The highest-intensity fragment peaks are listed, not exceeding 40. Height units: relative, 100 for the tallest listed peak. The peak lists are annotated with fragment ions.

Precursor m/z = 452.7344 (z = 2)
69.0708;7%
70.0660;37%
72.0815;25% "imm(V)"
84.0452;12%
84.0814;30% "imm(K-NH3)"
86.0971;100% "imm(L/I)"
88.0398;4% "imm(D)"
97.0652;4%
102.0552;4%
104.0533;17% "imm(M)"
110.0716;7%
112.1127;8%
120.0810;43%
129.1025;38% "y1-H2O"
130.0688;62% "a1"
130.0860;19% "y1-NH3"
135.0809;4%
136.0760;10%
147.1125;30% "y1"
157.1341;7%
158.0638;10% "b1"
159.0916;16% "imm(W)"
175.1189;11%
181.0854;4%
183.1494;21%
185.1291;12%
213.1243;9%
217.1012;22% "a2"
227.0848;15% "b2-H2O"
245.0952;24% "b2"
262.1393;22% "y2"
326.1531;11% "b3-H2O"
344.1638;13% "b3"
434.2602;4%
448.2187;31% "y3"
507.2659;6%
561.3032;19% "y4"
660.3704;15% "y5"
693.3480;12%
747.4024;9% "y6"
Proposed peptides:
1. [Delta:H(2)C(2)]-MSVIWDK: high, 85%
Modified residues: an acetaldehyde adduct on the N-terminus
Calculated monoisotopic mass: 903.4524 Da
Share of listed intensity explained: 70%
Bond coverage: 6 of 6

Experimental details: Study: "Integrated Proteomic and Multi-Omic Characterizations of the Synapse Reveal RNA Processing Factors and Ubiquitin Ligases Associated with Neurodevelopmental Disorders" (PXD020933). Organisms in this study: Homo sapiens and Mus musculus. PSD fractionation (sucrose/Triton/deoxycholate) or antibody immunoprecipitation from cortex lysate; SDS-PAGE, gel slices trypsin-digested, peptides extracted, stage-tip desalting; nanoLC (EASY-nLC1200) on Q Exactive Plus Orbitrap. Conditions of this sample: strain: hiPSC-derived induced neurons; material: induced neurons; time: 3 weeks; extract: postsynaptic density fraction. Digestion was done with trypsin. Fragmentation | HCD.